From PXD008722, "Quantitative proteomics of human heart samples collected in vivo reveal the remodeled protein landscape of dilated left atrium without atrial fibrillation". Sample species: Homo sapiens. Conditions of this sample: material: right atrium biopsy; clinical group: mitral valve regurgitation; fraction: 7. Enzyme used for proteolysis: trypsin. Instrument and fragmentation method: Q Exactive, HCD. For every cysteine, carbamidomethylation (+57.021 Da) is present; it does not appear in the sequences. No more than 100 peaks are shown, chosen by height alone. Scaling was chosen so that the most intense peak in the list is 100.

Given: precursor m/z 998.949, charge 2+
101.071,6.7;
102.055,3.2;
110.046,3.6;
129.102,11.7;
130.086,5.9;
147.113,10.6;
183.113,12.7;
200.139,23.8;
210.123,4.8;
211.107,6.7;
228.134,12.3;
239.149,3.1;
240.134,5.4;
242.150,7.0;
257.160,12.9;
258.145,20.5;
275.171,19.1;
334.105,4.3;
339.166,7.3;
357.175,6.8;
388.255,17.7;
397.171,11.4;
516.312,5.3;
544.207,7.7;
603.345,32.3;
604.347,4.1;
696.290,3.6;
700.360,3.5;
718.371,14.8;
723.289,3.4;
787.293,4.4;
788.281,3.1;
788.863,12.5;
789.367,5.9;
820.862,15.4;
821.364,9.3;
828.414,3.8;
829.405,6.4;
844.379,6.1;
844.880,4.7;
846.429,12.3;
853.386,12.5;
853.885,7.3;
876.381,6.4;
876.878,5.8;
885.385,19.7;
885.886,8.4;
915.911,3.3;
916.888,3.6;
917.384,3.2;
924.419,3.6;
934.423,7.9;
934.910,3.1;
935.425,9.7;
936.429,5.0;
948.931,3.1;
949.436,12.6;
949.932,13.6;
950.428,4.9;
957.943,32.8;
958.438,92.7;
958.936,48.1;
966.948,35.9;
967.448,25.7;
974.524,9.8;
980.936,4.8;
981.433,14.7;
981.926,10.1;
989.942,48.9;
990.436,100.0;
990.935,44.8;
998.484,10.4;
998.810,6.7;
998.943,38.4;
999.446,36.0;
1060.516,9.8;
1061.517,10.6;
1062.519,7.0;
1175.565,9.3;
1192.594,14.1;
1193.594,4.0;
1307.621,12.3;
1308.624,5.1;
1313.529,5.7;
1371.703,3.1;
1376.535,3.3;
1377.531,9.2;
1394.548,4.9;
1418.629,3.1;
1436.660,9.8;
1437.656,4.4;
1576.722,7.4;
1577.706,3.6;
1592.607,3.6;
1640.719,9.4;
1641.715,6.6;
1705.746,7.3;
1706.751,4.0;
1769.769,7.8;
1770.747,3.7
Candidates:
  QVEGM(ox)EDW(diox)KQDSQLQK (0.90)
Formula: C82H129N23O33S | Calculated monoisotopic mass: 1995.8844 Da | Bonds covered: 14 of 15 | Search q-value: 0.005 | Taxon: Homo sapiens | Observed mass: 1995.883 Da
Fragment matches:
ion	m/z
a1	101.071
immonium E	102.055
y1-H2O	129.102
y1-NH3	130.086
y1	147.113
a2	200.139
b2-H2O	210.123
b2-NH3	211.107
b2	228.134
QL internal	242.150
y2-H2O	257.160
y2-NH3	258.145
y2	275.171
DW(diox) internal	334.105
b3-H2O	339.166
b3	357.175
y3	388.255
b4-NH3	397.171
y4	516.312
b5-NH3	544.207
y5	603.345
y5 isotope	604.347
y6-H2O	700.360
y6	718.371
b7-H2O	787.293
b7-NH3	788.281
y13-CH4SO^2	788.863
y13-CH4SO^2 isotope	789.367
y13^2	820.862
y13^2 isotope	821.364
y7-H2O	828.414
y7-NH3	829.405
y7	846.429
y14-CH4SO^2	853.386
y14-CH4SO^2 isotope	853.885
y14-H2O^2	876.381
y14-H2O^2 isotope	876.878
y14^2	885.385
y14^2 isotope	885.886
b15-H2O^2	916.888
b15-H2O^2 isotope	917.384
y15^2	934.910
precursor-CH4SO^2	966.948
precursor-CH4SO^2 isotope	967.448
y8	974.524
precursor-H2O^2	989.942
precursor-NH3^2	990.436
precursor-NH3^2 isotope	990.935
precursor^2	998.943
precursor^2 isotope	999.446
y9-NH3	1175.565
y9	1192.594
y9 isotope	1193.594
y10	1307.621
y10 isotope	1308.624
b11-H2O	1376.535
b11-NH3	1377.531
b11	1394.548
y11	1436.660
y11 isotope	1437.656
y13-CH4SO	1576.722
b13-NH3	1592.607
y13	1640.719
y13 isotope	1641.715
y14	1769.769